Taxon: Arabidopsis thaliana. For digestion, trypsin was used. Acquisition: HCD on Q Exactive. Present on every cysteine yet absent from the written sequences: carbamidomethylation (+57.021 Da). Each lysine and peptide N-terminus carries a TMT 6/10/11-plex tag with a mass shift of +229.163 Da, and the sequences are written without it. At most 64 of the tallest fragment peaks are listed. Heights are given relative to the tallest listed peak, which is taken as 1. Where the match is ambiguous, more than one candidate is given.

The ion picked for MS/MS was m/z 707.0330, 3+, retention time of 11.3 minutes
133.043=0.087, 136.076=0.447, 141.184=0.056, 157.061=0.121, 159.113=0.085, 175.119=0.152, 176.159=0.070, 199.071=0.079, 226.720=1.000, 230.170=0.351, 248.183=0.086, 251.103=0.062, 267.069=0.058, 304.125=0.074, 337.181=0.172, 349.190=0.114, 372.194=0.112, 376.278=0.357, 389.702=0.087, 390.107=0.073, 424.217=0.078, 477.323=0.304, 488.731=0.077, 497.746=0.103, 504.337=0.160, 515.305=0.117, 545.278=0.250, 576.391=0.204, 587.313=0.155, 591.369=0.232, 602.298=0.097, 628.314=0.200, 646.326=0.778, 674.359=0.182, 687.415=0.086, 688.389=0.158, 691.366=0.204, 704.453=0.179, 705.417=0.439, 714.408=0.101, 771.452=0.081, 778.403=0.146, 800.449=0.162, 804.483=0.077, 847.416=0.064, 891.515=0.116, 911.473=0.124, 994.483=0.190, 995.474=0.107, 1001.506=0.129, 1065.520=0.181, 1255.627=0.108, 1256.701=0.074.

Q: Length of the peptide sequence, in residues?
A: Length: 15 residues.

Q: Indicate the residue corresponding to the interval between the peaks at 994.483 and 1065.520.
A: Taking the difference yields 71.037, in agreement with alanine (A), residue mass 71.037.

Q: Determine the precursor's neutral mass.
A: Applying (m/z − 1.00728) × 3 yields 2118.077 Da.

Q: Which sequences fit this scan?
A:
- M[Oxidation]QSVSSEAYSVNSQK: 99%

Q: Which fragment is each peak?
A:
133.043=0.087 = unassigned, 136.076=0.447 = Imm-Y, 141.184=0.056 = unassigned, 157.061=0.121 = unassigned, 159.113=0.085 = unassigned, 175.119=0.152 = unassigned, 176.159=0.070 = unassigned, 199.071=0.079 = unassigned, 226.720=1.000 = unassigned, 230.170=0.351 = cleaved tag, 248.183=0.086 = unassigned, 251.103=0.062 = unassigned, 267.069=0.058 = unassigned, 304.125=0.074 = unassigned, 337.181=0.172 = unassigned, 349.190=0.114 = unassigned, 372.194=0.112 = unassigned, 376.278=0.357 = y1, 389.702=0.087 = unassigned, 390.107=0.073 = unassigned, 424.217=0.078 = unassigned, 477.323=0.304 = unassigned, 488.731=0.077 = unassigned, 497.746=0.103 = unassigned, 504.337=0.160 = y2, 515.305=0.117 = unassigned, 545.278=0.250 = unassigned, 576.391=0.204 = unassigned, 587.313=0.155 = unassigned, 591.369=0.232 = y3, 602.298=0.097 = unassigned, 628.314=0.200 = unassigned, 646.326=0.778 = unassigned, 674.359=0.182 = unassigned, 687.415=0.086 = unassigned, 688.389=0.158 = y4-NH3, 691.366=0.204 = b4, 704.453=0.179 = unassigned, 705.417=0.439 = y4, 714.408=0.101 = b5-CH4SO, 771.452=0.081 = unassigned, 778.403=0.146 = b5, 800.449=0.162 = unassigned, 804.483=0.077 = y5, 847.416=0.064 = b6-H2O, 891.515=0.116 = y6, 911.473=0.124 = unassigned, 994.483=0.190 = b7, 995.474=0.107 = b7 isotope, 1001.506=0.129 = b8-CH4SO, 1065.520=0.181 = b8, 1255.627=0.108 = unassigned, 1256.701=0.074 = unassigned.

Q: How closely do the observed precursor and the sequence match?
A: The calculated m/z comes out at 707.0296, for an error of +4.9 ppm.